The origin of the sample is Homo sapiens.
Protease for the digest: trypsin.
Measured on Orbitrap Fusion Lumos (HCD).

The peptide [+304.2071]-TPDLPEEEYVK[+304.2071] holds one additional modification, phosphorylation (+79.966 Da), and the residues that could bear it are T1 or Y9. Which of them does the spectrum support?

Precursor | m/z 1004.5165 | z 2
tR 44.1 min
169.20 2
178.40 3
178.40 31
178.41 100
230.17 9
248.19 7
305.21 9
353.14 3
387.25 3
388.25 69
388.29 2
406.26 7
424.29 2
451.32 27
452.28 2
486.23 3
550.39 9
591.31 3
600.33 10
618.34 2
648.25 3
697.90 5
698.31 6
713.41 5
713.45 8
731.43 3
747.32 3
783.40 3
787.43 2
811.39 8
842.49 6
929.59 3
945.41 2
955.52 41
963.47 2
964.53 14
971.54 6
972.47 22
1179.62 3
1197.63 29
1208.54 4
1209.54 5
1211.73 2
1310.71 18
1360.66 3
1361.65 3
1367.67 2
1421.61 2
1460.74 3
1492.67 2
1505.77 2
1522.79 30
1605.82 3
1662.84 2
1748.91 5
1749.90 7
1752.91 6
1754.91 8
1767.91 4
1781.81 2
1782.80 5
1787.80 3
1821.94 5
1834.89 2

The ion evidence from y7 at 1197.63, y8 at 1310.71 and y10 at 1522.79 matches a modified T1 and not a modification on Y9. Site: T1. Peptide: [+304.2071]-T[+79.9663]PDLPEEEYVK[+304.2071].

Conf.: 0.99
Peak assignments: 451.32 (y1); 550.39 (y2); 713.45 (y3); 842.49 (y4); 971.54 (y5); 1197.63 (y7); 1310.71 (y8); 1522.79 (y10); 486.23 (b1); 698.31 (b3); 811.39 (b4); 1179.62 (y7-18); 1505.77 (y10-17); 600.33 (b3-98); 713.41 (b4-98); 1360.66 (b9-98); 783.40 (a4); 955.52 (prec-98^2); 648.25 (PEEEY internal); 747.32 (PEEEYV internal); 305.21 (cleaved tag); 1361.65 (b9-98 M+1)